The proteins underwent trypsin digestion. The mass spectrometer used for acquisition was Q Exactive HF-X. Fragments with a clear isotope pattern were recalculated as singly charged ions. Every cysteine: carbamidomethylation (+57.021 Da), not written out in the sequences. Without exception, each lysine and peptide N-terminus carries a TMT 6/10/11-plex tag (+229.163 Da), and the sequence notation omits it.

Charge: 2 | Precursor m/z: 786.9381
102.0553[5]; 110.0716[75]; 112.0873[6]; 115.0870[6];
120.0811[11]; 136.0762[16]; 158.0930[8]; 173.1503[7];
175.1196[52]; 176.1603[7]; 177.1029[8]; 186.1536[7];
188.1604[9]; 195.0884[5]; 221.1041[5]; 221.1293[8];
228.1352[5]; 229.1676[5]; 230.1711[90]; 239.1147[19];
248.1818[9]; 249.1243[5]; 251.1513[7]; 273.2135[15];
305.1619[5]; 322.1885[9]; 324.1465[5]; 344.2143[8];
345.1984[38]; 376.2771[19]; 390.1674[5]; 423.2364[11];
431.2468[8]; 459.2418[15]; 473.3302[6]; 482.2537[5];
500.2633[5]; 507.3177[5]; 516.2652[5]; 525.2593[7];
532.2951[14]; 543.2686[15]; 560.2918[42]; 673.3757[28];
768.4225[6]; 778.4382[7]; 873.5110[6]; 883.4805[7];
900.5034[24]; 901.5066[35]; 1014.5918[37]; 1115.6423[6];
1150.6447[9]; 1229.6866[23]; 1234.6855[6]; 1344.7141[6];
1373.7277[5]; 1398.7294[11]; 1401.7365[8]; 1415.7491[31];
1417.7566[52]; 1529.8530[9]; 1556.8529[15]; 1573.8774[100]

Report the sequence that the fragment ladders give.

Charge 2+ and m/z 786.9381 put the neutral mass of the precursor at 1571.862 Da.

With water plus a proton (19.018) as the starting point, the y ladder from the C-terminus reads:
y1 175.1196: +156.1018 = R
y2 322.1885: +147.0689 = F
y3 423.2364: +101.0479 = T
End of the y ladder to MH+: 1149.63 = a stretch that the mass alone does not identify

b ladder, starting at 1.007 for a proton, read from the N-terminus:
b1 345.1984: +344.1911 = D with the terminal +229.16
b2 459.2418: +114.0434 = N
b3 560.2918: +101.0500 = T
b4 673.3757: +113.0839 = L/I
b6 900.5034: +227.1277 = a gap that fits A + R, or L/I + N, or Q + V (order open)
b8 1150.6447: +250.1413 = a gap that fits H + L/I (order open)
From the final b ion to the full peptide (MH+, water subtracted): 404.21 = a stretch that the mass alone does not identify

Sequence with mass gaps: DNTL[gap 227.1277][gap 250.1413]TFR. L is written for L/I.

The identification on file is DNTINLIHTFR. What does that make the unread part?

- NL: calculated 227.127, observed 227.1277
- IH: calculated 250.143, observed 250.1413
Calculated mass 1571.862 Da; observed 1571.862 Da.

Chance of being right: 99%
Peak identities: 175.1196 -> y1, 322.1885 -> y2, 423.2364 -> y3, 345.1984 -> b1, 459.2418 -> b2, 560.2918 -> b3, 673.3757 -> b4, 900.5034 -> b6, 1150.6447 -> b8, 158.0930 -> y1-NH3, 305.1619 -> y2-NH3, 543.2686 -> b3-NH3, 883.4805 -> b6-NH3, 431.2468 -> a2, 532.2951 -> a3, 110.0716 -> imm(H), 112.0873 -> imm(R-NH3), 120.0811 -> imm(F), 230.1711 -> tag ion